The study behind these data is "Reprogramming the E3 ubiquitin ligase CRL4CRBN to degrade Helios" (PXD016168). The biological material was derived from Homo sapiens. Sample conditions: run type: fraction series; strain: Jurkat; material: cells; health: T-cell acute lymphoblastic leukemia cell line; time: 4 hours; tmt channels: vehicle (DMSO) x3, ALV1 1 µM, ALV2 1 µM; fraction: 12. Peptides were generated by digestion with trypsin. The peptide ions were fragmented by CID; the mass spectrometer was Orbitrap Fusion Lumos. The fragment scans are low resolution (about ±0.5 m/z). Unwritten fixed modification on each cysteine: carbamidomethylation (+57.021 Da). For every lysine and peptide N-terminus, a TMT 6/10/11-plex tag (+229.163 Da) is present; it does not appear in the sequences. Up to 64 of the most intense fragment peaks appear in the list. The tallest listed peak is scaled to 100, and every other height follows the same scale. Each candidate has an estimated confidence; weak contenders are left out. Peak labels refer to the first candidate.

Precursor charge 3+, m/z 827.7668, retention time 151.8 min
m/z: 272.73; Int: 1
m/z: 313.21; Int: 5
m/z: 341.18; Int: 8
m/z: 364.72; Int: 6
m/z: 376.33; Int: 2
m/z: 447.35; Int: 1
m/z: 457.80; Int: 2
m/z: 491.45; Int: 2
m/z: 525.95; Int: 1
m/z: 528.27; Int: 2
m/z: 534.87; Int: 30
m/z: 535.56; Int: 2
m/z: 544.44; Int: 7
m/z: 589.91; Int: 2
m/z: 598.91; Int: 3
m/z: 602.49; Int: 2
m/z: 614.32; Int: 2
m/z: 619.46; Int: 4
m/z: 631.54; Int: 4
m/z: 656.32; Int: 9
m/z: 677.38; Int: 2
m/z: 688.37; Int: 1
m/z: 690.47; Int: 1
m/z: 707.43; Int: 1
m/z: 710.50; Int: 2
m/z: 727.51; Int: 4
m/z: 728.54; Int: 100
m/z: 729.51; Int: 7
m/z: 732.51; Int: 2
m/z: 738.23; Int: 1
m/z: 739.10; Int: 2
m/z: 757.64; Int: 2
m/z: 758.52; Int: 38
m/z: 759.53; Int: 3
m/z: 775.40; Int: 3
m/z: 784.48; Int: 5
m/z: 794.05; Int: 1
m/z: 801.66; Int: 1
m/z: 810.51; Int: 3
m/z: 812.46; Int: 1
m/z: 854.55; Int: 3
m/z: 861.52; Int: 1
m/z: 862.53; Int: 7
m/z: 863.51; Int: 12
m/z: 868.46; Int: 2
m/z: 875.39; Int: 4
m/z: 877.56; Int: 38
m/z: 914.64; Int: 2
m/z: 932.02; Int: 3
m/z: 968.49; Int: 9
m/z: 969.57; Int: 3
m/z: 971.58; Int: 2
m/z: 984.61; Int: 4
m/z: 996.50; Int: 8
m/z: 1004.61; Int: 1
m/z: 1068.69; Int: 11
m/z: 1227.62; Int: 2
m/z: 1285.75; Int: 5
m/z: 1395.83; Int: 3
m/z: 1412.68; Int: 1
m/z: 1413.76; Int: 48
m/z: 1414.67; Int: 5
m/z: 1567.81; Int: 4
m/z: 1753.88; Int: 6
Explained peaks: [(376.33, "y1 +K"), (447.35, "y2 +A"), (544.44, "y3 +P"), (631.54, "y4 +S"), (728.54, "y5 +P"), (364.72, "y5++"), (914.64, "y6 +W"), (971.58, "y7 +G"), (1068.69, "y8 +P"), (534.87, "y8++"), (598.91, "y9++ +Q"), (862.53, "y14++"), (602.49, "b4"), (758.52, "b6 +GV"), (984.61, "b8 +PE"), (1285.75, "b11 +DGE"), (1413.76, "b12 +Q"), (1567.81, "b14 +PG"), (784.48, "b14++"), (1753.88, "b15 +W"), (877.56, "b15++"), (710.50, "y5-H2O"), (1395.83, "b12-H2O"), (775.40, "b14-H2O++"), (868.46, "b15-H2O++"), (729.51, "y5 M+1"), (759.53, "b6 M+1"), (1414.67, "b12 M+1")]
Top hit: LGMAGVPEDGEQPGWPSPAK 99%
Monoisotopic mass: 2480.2775 Da
Backbone bonds with an ion: 12 of 19
Organism: Homo sapiens
Observed mass: 2480.279 Da